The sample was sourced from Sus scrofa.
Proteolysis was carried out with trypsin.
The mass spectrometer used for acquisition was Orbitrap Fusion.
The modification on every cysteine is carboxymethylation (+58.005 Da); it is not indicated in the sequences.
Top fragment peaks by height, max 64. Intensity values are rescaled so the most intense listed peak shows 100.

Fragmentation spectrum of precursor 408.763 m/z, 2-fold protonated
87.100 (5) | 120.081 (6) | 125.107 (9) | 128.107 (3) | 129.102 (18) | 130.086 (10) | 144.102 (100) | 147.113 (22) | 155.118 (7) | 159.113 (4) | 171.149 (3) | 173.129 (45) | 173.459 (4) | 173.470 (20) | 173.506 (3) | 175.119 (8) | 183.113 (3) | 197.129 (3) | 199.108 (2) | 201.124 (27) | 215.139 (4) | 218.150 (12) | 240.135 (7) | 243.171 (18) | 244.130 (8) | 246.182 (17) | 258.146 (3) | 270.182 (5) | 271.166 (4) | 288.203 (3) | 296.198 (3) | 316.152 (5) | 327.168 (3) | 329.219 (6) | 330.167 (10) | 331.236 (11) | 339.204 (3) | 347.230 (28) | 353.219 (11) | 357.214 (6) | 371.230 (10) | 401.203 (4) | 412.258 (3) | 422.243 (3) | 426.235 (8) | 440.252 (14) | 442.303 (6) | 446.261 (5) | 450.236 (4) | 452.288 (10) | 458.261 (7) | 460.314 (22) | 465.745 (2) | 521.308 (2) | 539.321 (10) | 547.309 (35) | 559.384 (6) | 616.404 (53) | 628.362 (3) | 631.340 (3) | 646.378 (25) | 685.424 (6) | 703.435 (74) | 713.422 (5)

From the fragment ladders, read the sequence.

The precursor has m/z 408.763 and charge 2+, which gives a neutral mass of 815.511 Da.

For the y series, read from the C-terminus and start from water plus a proton (19.018):
y1 147.113: +128.095 = K
y2 246.182: +99.069 = V
y3 347.230: +101.048 = T
y4 460.314: +113.084 = L/I
y5 559.384: +99.070 = V
y6 616.404: +57.020 = G
y7 703.435: +87.031 = S
The last y ion falls 113.08 short of MH+, which corresponds to L/I

b ladder, starting at 1.007 for a proton, read from the N-terminus:
b2 201.124: +200.117 = a gap that could be L/I + S, or T + V
b3 258.146: +57.022 = G
b4 357.214: +99.068 = V

The peptide comes out as LSGVLTVK, calculated mass 815.512 Da. These steps cannot tell L from I.

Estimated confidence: almost certain, 99%
Peak assignments: [(147.11, "y1"), (246.18, "y2"), (347.23, "y3"), (460.31, "y4"), (559.38, "y5"), (616.40, "y6"), (703.44, "y7"), (201.12, "b2"), (258.15, "b3"), (357.21, "b4"), (129.10, "y1-H2O"), (130.09, "y1-NH3"), (329.22, "y3-H2O"), (442.30, "y4-H2O"), (685.42, "y7-H2O"), (183.11, "b2-H2O"), (240.14, "b3-H2O"), (339.20, "b4-H2O"), (452.29, "b5-H2O"), (173.13, "a2"), (197.13, "internal LT-H2O"), (215.14, "internal LT"), (244.13, "internal SGV"), (270.18, "internal GVL"), (371.23, "internal GVLT")]